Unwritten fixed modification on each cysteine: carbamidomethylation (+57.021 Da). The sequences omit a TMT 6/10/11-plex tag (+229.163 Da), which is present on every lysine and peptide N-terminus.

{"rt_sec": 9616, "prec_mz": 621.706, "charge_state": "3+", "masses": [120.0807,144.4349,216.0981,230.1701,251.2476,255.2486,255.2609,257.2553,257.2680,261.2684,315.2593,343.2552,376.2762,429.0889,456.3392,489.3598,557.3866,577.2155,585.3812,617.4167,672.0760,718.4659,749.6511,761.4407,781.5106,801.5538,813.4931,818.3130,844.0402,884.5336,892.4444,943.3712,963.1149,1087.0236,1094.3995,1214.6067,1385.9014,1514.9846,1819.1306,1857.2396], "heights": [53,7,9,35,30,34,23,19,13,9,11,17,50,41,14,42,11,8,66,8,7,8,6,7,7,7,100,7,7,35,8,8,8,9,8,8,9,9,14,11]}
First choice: LLEIDAFNTQLK
ID confidence: near certain
Lower-ranked matches: none
Share of listed intensity explained: 59% | Backbone bonds with an ion: 9 of 11 | Neutral mass: 1862.096 Da | Order taken from the database: I4-D5, F7-N8
Fragment matches: 376.2762 is y1, 489.3598 is y2, 617.4167 is y3, 718.4659 is y4, 343.2552 is b1, 456.3392 is b2, 585.3812 is b3, 813.4931 is b5, 884.5336 is b6, 315.2593 is a1, 557.3866 is a3, 216.0981 is int(NT), 120.0807 is immonium F, 230.1701 is cleaved tag

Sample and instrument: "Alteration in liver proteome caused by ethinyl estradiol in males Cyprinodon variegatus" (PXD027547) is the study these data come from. Organism of origin: Cyprinodon variegatus. Conditions of this sample: run type: fraction series; material: liver; sex: male; TMT mix: 5 ethinyl estradiol 100 ng/L pools and 5 solvent control (DMSO) pools; time: 7 days exposure. Digestion enzyme: trypsin. Instrument of acquisition: LTQ Orbitrap Elite.